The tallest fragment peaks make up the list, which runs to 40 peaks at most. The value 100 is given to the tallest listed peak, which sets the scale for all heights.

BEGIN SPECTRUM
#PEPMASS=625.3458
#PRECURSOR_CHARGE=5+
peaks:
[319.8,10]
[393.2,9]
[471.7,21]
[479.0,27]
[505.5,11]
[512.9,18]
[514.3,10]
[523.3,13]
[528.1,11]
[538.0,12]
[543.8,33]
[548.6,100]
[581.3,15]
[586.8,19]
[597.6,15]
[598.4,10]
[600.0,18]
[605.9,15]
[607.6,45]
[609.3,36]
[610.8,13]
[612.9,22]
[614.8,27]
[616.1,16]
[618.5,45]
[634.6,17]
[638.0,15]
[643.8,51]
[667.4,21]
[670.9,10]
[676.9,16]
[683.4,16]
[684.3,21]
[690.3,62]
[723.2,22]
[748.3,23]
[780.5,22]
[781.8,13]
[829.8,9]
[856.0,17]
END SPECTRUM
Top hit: [TMT6plex]-HVGDM[Oxidation]GNVK[TMT6plex]TDENGVAK[TMT6plex]GSFK[TMT6plex]
ID confidence: 99%
Lower-ranked matches: none close
Chemical formula: C124[13C]16H228N32[15N]4O41S | Calculated mass: 3121.7002 Da | Precursor error: -2.4 ppm | Share of listed intensity explained: 42% | Taxon: Saccharomyces cerevisiae | Precursor neutral mass: 3121.693 Da | Order not shown by the fragments: H1-D4, G6-N7, T10-D11, E12-G14, G18-K21
Annotation:
b4²⁺: 319.8
b5²⁺: 393.2
b7²⁺: 479.0
y5²⁺: 512.9
y2 or b3: 523.3
b11³⁺: 543.8
y6²⁺: 548.6
b14³⁺: 643.8
y4: 667.4
y13³⁺: 690.3
y10²⁺ or b10-H2O²⁺: 748.3
y12²⁺: 856.0

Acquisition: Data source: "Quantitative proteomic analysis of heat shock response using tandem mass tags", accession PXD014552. Taxon: Saccharomyces cerevisiae. Conditions of this sample: run type: fraction series; method: TMT 2-plex, multinotch SPS-MS3, Orbitrap Fusion; fraction: super-fraction 9. Expect fragment mass errors of up to 0.5 m/z.